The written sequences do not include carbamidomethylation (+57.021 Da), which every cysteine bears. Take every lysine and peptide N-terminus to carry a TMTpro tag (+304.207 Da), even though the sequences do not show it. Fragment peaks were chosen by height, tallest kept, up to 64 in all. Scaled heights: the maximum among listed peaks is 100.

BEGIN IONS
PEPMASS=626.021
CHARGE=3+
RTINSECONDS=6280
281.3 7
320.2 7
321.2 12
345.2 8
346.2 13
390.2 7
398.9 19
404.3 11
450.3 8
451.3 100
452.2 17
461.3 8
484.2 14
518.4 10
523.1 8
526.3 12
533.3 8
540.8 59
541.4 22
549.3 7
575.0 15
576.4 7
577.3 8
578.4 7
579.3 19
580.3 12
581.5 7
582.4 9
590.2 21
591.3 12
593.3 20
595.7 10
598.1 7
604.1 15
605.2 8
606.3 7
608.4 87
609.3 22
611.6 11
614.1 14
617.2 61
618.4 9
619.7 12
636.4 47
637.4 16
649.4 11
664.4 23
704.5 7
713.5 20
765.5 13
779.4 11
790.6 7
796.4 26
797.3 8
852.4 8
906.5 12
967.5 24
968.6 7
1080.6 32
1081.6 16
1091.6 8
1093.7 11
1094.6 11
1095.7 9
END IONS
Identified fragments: 451.3 y1; 579.3 y2; 636.4 y3; 796.4 y4; 398.9 y4^2; 404.3 b1; 664.4 b3; 765.5 b4; 852.4 b5; 967.5 b6; 484.2 b6^2; 1080.6 b7; 540.8 b7^2; 649.4 b9^2; 713.5 b10^2; 779.4 y4-17; 533.3 b2-18; 704.5 b10-18^2; 452.2 y1 isotope; 637.4 y3 isotope; 797.3 y4 isotope; 968.6 b6 isotope; 1081.6 b7 isotope
Candidate: VFITSDLCGQK (prob. 0.99)
PTMs: only the fixed ones
Chemical formula: C71[13C]14H140N16[15N]4O24S
Explained intensity: 48%
Measured neutral mass: 1875.041 Da

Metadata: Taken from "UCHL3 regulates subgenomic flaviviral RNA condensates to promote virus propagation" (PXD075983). Organism: Homo sapiens. Digestion enzyme: trypsin. Instrument: Q Exactive HF; fragmentation: CID. Fragment masses are of low resolution, good to about 0.5 m/z.